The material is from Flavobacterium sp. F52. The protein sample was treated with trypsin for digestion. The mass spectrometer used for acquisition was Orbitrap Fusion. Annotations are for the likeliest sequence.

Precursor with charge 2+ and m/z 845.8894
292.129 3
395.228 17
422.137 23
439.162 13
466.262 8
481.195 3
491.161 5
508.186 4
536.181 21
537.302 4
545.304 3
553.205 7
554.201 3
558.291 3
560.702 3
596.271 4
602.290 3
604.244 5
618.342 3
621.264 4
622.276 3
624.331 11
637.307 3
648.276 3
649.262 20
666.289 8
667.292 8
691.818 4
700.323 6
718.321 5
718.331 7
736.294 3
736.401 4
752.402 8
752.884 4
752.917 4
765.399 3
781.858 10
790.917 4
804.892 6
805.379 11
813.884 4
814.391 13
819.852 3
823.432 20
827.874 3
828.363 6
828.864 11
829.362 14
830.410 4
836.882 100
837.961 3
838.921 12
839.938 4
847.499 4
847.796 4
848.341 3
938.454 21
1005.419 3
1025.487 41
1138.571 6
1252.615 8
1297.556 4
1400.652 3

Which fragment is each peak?
m/z 292.129: b2
m/z 395.228: y3
m/z 422.137: b3-NH3
m/z 439.162: b3
m/z 466.262: y4
m/z 536.181: b4-NH3
m/z 537.302: y5
m/z 553.205: b4
m/z 602.290: b5-CH4SO
m/z 624.331: y6
m/z 648.276: b5-H2O
m/z 649.262: b5-NH3
m/z 666.289: b5
m/z 691.818: y13-NH3 2+
m/z 700.323: y13 2+
m/z 736.294: b6-NH3
m/z 781.858: y14 2+
m/z 813.884: precursor-CH4SO 2+
m/z 823.432: y8
m/z 836.882: precursor-H2O 2+
m/z 938.454: y9
m/z 1025.487: y10
m/z 1138.571: y11
m/z 1252.615: y12

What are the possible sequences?
QYM[+15.9949]NLSDAQSAAFTK - confident, 99%